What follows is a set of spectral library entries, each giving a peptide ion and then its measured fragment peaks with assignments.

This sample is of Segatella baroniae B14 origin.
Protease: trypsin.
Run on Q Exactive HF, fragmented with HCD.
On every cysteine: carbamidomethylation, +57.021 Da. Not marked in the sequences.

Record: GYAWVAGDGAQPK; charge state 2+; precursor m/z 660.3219
101.07   4 [imm. Q]
110.07   3
120.08   7
128.11   4
129.10   13 [y1-18]
130.07   5
130.09   5 [y1-17]
132.08   5
136.08   20 [imm. Y]
147.11   12 [y1]
157.10   3
159.09   69 [imm. W]
169.10   5
173.13   11
175.12   14
183.11   5
187.09   8
193.10   36 [a2]
201.12   10
221.09   44 [b2]
226.16   11 [y2-18]
228.13   4 [int(VAG)]
230.13   11 [int(AW-28)]
234.15   3
241.13   5
244.09   4 [int(AGD)]
244.17   64 [y2]
247.11   4
256.17   4
257.12   3 [int(GAQ)]
258.12   24 [int(AW)]
258.16   14 [int(WV-28)]
270.15   6
271.18   3
275.14   2
286.16   6 [int(WV)]
292.13   37 [b3]
300.16   2
301.11   6 [int(AGDG)]
320.16   4
328.17   4
344.16   3
344.20   3
346.18   9
354.14   3
354.21   6 [y3-18]
355.20   11 [y3-17]
357.19   8 [int(AWV)]
362.20   3
363.21   3
372.15   8 [int(DGAQ)]
372.22   4 [y3]
376.17   5
389.17   4
391.20   4
401.29   9
402.29   11
412.15   6
412.26   27
414.21   3 [int(WVAG)]
417.21   6
429.17   4
433.19   7
433.24   6
450.21   14 [a4]
470.24   3
471.22   3
475.23   3
478.21   14 [b4]
482.20   3
488.24   3
500.21   12
500.28   26 [y5]
506.25   3 [y10-17^2]
521.25   3
532.25   5
546.34   3
549.29   6 [a5]
577.28   9 [b5]
581.27   3
599.28   7
603.30   2
615.31   6 [y6]
616.33   3
642.37   13
648.32   3 [b6]
672.33   44 [y7]
726.35   3 [y8-17]
743.37   100 [y8]
760.41   3
789.42   7
842.44   59 [y9]
900.45   3
918.45   8
928.38   3
964.47   3
1028.52   13 [y10]
1031.53   3
1099.56   7 [y11]
1118.57   7
Match confidence: high, 99%